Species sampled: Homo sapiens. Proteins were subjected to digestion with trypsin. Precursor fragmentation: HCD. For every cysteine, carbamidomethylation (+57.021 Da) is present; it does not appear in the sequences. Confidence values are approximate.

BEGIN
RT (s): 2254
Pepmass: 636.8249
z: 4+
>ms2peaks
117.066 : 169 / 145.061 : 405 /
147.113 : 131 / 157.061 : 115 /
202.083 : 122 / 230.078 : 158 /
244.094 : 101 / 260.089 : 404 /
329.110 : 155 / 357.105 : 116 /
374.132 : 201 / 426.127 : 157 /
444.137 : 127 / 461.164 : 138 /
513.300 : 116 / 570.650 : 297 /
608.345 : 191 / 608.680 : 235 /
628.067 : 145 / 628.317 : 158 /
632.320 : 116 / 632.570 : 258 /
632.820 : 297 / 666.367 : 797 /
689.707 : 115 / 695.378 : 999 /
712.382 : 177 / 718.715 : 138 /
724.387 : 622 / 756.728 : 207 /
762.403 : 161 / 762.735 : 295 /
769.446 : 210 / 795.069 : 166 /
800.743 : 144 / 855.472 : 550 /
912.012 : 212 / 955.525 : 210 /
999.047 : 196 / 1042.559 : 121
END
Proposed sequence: SGDNSSSSLGDVVTGTRRPTPPASAK, probability 90%
Error: +5.1 ppm | Share of listed intensity explained: 83% | Cleavages seen: 10 of 25 | Source protein: Voltage-dependent L-type calcium channel subunit beta-1 (CACNB1, Q02641) | Precursor neutral mass: 2543.270 Da | Order not shown by the fragments: S1-G2, G10-D11, V12-A25
Identified fragments: 117.066 [a2], 145.061 [b2], 147.113 [y1], 202.083 [internal NS], 230.078 [internal DN], 260.089 [b3], 357.105 [b4-NH3], 374.132 [b4], 444.137 [b5-NH3], 461.164 [b5], 513.300 [y15+++], 570.650 [y17+++], 608.345 [y18+++], 608.680 [y18+++ 13C], 632.320 [precursor-H2O++++], 632.570 [precursor-NH3++++], 632.820 [precursor-NH3++++ 13C], 666.367 [y20+++], 695.378 [y21+++], 724.387 [y22+++], 762.403 [y23+++], 762.735 [y23+++ 13C], 769.446 [y15++], 800.743 [y24+++], 855.472 [y17++], 912.012 [y18++], 955.525 [y19++], 999.047 [y20++], 1042.559 [y21++]